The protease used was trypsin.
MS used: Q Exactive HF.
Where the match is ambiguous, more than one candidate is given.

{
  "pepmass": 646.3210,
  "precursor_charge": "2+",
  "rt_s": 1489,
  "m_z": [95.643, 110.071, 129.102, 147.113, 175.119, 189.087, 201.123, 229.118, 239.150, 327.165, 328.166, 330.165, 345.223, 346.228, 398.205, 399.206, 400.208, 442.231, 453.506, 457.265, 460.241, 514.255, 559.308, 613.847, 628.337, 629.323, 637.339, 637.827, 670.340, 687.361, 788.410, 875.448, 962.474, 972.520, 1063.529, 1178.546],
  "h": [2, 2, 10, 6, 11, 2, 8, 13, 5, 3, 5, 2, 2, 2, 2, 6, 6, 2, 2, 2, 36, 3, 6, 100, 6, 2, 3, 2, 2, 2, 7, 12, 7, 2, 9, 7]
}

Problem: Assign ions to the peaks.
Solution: 147.11 [y(1) +K], 460.24 [y(4) +PSE], 559.31 [y(5) +V], 687.36 [y(6) +Q], 788.41 [y(7) +T], 875.45 [y(8) +S], 962.47 [y(9) +S], 1063.53 [y(10) +T], 1178.55 [y(11) +D], 229.12 [b(2) +ID], 330.17 [b(3) +T], 129.10 [y(1)-H2O], 442.23 [y(4)-H2O], 670.34 [y(6)-NH3], 201.12 [a(2)]

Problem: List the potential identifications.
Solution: IDTSSTQVPSEK (confidence 99%)

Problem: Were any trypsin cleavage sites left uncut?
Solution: No.